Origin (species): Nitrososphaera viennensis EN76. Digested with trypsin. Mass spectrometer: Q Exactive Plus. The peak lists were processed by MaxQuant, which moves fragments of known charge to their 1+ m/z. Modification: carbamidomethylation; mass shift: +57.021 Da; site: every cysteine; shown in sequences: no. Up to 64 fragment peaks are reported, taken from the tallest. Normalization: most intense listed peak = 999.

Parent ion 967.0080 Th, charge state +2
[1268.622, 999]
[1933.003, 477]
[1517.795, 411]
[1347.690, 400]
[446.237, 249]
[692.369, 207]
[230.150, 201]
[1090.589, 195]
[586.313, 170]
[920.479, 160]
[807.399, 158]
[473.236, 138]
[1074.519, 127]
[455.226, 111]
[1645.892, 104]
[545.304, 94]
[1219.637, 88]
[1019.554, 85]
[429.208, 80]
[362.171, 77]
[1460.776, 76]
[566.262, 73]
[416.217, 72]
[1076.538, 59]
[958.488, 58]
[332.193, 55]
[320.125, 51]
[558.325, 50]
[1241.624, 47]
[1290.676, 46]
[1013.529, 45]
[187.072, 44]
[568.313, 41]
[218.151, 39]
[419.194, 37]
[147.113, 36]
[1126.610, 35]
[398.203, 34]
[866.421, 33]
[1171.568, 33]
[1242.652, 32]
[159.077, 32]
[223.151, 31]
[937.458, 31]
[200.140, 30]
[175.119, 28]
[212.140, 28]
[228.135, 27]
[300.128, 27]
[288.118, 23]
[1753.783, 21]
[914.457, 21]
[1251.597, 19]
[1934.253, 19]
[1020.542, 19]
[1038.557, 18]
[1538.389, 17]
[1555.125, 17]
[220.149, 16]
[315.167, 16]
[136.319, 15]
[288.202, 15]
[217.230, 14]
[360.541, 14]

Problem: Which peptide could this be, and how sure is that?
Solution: DATKGLGAEAVIDFVNNAK (0.99)

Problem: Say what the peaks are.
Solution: {"147.113": "y1", "159.077": "a2", "187.072": "b2", "200.140": "y2-H2O", "212.140": "TK-H2O internal", "218.151": "y2", "228.135": "GLG internal", "230.150": "TK internal", "288.118": "b3", "300.128": "NNA internal", "315.167": "y3-NH3", "332.193": "y3", "362.171": "DFV internal", "398.203": "b4-H2O", "416.217": "b4", "429.208": "y4-NH3", "446.237": "y4", "455.226": "b5-H2O", "473.236": "b5", "545.304": "y5", "568.313": "b6-H2O", "692.369": "y6", "807.399": "y7", "914.457": "b10", "920.479": "y8", "958.488": "p-NH3 2+", "1013.529": "b11", "1019.554": "y9", "1090.589": "y10", "1126.610": "b12", "1219.637": "y11", "1290.676": "y12", "1347.690": "y13", "1460.776": "y14", "1517.795": "y15", "1645.892": "y16", "1933.003": "p"}

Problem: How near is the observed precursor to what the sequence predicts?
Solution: A theoretical m/z of 967.0049 puts the error at +3.2 ppm.

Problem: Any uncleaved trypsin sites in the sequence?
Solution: No cut occurred after K4, so the count is 1.

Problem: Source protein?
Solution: NAD-dependent alcohol dehydrogenase (adh2, A0A060HK42), residues 240 to 258.